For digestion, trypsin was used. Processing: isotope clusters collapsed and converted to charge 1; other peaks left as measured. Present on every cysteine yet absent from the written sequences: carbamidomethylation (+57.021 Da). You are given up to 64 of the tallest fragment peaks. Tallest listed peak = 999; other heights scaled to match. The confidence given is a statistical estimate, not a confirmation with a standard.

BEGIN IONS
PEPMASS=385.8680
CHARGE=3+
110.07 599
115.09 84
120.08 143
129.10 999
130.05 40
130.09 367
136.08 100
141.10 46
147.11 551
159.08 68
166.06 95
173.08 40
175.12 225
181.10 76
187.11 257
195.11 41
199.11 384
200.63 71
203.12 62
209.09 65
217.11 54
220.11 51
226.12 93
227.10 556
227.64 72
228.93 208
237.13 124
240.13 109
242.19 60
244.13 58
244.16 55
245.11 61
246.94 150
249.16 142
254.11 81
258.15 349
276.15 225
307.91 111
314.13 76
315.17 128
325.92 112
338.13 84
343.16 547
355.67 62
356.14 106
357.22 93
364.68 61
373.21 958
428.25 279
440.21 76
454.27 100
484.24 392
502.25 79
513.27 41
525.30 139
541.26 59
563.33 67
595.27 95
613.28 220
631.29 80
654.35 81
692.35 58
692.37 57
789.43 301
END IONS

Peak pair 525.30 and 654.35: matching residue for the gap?
The difference is 129.05, which corresponds to glutamate (E), residue mass 129.04.

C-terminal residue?
K, that is, lysine.

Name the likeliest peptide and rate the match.
LKDAPEEPEK
Certainty: almost certain, 99%
Other possibilities: n/a

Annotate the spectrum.
y_1-H2O at 129.10, y_1-NH3 at 130.09, y_1 at 147.11, y_3^2+ at 187.11, b_2 at 242.19, y_2-H2O at 258.15, y_2 at 276.15, int KDA at 315.17, int PEE-H2O at 338.13, y_6-H2O^2+ at 355.67, int PEE at 356.14, b_3 at 357.22, y_6^2+ at 364.68, y_3 at 373.21, b_4 at 428.25, y_4-H2O at 484.24, y_4 at 502.25, b_5 at 525.30, y_5-H2O at 613.28, y_5 at 631.29, b_6 at 654.35

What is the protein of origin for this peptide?
26S proteasome regulatory subunit 7 (LOC118271650, A0A9R0D7L7, Spodoptera frugiperda), residues 12 to 21; it is shared, with other genes numbering 1.

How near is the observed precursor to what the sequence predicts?
With a calculated m/z of 385.8679, the error comes to +0.2 ppm.